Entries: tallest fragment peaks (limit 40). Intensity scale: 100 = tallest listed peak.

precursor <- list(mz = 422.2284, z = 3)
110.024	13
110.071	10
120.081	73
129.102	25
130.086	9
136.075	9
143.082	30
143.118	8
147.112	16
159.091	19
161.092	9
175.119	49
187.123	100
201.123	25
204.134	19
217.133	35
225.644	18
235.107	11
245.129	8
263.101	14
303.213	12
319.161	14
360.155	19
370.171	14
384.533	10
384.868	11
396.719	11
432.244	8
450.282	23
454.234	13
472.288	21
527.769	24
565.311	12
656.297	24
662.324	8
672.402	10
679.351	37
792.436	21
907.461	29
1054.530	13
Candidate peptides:
- LPFDINDFKR: 99%
Molecular formula: C59H89N15O16 | Calculated monoisotopic mass: 1263.6612 Da | Stretches of unproven order: none
Peaks accounted for: 120.081 (imm(F)), 175.119 (y1), 217.133 (y3-NH3^2), 225.644 (y3^2), 235.107 (internal FD-CO), 245.129 (internal PF), 263.101 (internal FD), 303.213 (y2), 360.155 (internal PFD), 384.533 (y9^3), 384.868 (y9^3+i), 396.719 (y6^2), 450.282 (y3), 454.234 (y7^2), 527.769 (y8^2), 565.311 (y4), 662.324 (y5-NH3), 679.351 (y5), 792.436 (y6), 907.461 (y7), 1054.530 (y8)

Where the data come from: Sample species: Drosophila melanogaster. Enzymatic digestion was performed using trypsin. Setup: Q Exactive, HCD.